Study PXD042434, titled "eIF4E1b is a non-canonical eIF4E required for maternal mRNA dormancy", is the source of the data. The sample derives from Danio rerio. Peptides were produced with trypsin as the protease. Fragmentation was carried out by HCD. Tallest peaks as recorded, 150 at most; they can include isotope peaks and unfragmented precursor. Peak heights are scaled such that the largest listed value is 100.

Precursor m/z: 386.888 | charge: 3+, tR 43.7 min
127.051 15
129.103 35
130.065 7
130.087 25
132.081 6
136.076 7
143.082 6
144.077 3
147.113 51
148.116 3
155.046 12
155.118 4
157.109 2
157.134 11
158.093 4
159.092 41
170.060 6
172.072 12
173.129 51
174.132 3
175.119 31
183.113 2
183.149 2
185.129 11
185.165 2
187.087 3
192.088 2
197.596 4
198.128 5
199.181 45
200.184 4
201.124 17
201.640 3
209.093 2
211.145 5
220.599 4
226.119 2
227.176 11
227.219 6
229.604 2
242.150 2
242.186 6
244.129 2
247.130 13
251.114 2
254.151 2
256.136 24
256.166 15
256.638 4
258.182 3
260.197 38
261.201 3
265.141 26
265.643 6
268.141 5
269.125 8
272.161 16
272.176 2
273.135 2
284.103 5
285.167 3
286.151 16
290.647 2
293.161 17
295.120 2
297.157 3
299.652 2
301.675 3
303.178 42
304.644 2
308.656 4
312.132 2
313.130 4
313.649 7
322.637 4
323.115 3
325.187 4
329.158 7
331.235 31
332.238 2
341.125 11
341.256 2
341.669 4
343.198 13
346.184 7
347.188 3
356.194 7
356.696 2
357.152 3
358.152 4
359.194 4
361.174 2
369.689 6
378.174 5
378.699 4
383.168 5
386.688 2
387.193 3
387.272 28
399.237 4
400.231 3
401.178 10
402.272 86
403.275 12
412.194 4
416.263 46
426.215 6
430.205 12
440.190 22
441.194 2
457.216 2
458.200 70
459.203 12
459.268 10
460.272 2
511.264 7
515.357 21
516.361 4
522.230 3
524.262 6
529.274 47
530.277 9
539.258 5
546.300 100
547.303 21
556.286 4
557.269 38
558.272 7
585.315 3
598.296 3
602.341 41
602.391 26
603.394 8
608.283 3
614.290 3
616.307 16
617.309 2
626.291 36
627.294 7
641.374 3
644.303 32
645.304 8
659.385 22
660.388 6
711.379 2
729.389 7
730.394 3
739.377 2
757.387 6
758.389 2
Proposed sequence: ERN(+0.98)GVSLAALK - 0.99
Mods: deamidation on N3; Calculated monoisotopic mass: 1157.6404 Da; Explained intensity: 47%; Order not shown by the fragments: E1-R2
Marked peaks: [(147.11, "y1"), (260.20, "y2"), (331.24, "y3"), (402.27, "y4"), (201.64, "y4^2"), (515.36, "y5"), (258.18, "y5^2"), (602.39, "y6"), (286.15, "b2"), (401.18, "b3"), (458.20, "b4"), (229.60, "b4^2"), (557.27, "b5"), (644.30, "b6"), (757.39, "b7"), (129.10, "y1-18"), (130.09, "y1-17"), (242.19, "y2-18"), (268.14, "b2-18"), (269.13, "b2-17"), (383.17, "b3-18"), (192.09, "b3-18^2"), (440.19, "b4-18"), (220.60, "b4-18^2"), (539.26, "b5-18"), (626.29, "b6-18"), (313.65, "b6-18^2"), (739.38, "b7-18"), (430.21, "a4"), (529.27, "a5"), (616.31, "a6"), (729.39, "a7"), (226.12, "internal-GVS-18"), (244.13, "internal-GVS"), (254.15, "internal-SLA-18"), (256.17, "internal-LAA"), (272.16, "internal-SLA"), (329.16, "internal-RN(+0.98)G"), (343.20, "internal-SLAA"), (148.12, "y1 M+1"), (261.20, "y2 M+1"), (332.24, "y3 M+1"), (403.28, "y4 M+1"), (441.19, "b4-18 M+1"), (459.20, "b4 M+1"), (516.36, "y5 M+1"), (530.28, "a5 M+1"), (558.27, "b5 M+1"), (603.39, "y6 M+1"), (617.31, "a6 M+1"), (627.29, "b6-18 M+1"), (645.30, "b6 M+1"), (730.39, "a7 M+1"), (758.39, "b7 M+1")]